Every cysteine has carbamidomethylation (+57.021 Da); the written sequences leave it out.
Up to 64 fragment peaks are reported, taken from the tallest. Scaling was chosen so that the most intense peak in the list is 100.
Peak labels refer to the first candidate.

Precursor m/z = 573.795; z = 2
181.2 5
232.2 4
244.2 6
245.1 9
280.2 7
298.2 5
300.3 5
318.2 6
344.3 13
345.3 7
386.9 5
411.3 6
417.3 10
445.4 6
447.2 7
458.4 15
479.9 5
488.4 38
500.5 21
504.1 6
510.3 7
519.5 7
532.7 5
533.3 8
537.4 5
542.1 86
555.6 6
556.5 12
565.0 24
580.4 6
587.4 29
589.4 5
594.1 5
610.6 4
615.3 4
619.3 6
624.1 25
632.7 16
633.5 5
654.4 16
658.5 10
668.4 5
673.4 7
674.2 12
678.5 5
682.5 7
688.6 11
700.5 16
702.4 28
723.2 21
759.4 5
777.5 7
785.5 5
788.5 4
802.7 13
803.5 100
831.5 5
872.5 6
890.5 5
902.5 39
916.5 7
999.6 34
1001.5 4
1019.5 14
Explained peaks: y2 232.2, b2 245.1, b3 344.3, y3 345.3, a4 417.3, b4 445.4, y4 458.4, y9^2 500.5, precursor-H2O^2 565.0, y6 702.4, y7-H2O 785.5, y7 803.5, y8 902.5, y9 999.6
Peptide call: M(ox)PVTEDLLGR [confident, 99%]
Modifications: oxidation on M1 | Monoisotopic mass: 1145.5751 Da | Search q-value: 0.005 | Precursor neutral mass: 1145.575 Da | Residues whose order the peaks leave open: E5-D6, G9-R10

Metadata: Sample conditions: run type: fraction series; organism: Candidatus Nanohaloarchaeum antarcticus with Halorubrum lacusprofundi (enrichment co-culture); material: cells (whole cell protein extract); extract: SDS-PAGE gel slice, in-gel trypsin digest; fraction: gel slice 52-95 kDa. Cleaved with trypsin. Analysis was carried out on Orbitrap Fusion Lumos. Fragments were measured at unit resolution, so match them within 0.5 m/z.